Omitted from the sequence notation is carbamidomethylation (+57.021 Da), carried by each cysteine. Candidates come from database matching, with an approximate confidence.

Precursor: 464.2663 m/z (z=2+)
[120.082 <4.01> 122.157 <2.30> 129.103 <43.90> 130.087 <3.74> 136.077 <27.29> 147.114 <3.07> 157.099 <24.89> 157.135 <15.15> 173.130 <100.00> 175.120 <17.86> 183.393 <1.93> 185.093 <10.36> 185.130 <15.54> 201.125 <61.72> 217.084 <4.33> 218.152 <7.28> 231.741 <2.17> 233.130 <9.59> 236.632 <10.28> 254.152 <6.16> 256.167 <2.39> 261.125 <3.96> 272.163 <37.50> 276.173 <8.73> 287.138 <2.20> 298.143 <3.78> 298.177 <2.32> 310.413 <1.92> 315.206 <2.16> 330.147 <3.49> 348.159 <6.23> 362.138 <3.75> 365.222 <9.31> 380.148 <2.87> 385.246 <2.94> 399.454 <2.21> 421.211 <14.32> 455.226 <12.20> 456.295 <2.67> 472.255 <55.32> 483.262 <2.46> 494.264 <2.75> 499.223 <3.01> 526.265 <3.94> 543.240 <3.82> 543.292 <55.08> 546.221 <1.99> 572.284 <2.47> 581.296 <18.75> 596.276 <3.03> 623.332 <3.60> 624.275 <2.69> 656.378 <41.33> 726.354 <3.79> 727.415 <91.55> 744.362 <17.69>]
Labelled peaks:
175.120	y1 +R
472.255	y4 +PAE
236.632	y4²⁺
543.292	y5 +A
656.378	y6 +L
727.415	y7 +A
201.125	b2 +SL
272.163	b3 +A
385.246	b4 +L
287.138	y2-NH3
455.226	y4-NH3
526.265	y5-NH3
254.152	b3-H2O
173.130	a2
157.135	internal LA-CO
185.130	internal LA
256.167	internal ALA
298.143	internal PAE
Proposed peptides:
1. SLALAPAER (prob. 99%)
Mods: none
Theoretical neutral mass: 926.5185 Da
Mass error: -0.5 ppm
Explained intensity: 66%
Bond coverage: 5 of 8
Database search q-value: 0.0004
Source protein: Talin-1 isoform X1 (LOC113499982, A0A7E5W6Y1)
Residues: 1636-1644
Protein's organism: Trichoplusia ni

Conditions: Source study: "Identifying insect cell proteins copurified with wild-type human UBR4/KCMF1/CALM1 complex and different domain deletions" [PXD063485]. The sample was taken from Trichoplusia ni. Recorded for this sample: strain: High Five cells; material: purified recombinant human UBR4/KCMF1/CALM1 complex with copurified insect proteins; extract: HisTrap affinity and size-exclusion purification. The digestion used trypsin. Instrument: Orbitrap Exploris 480, HCD.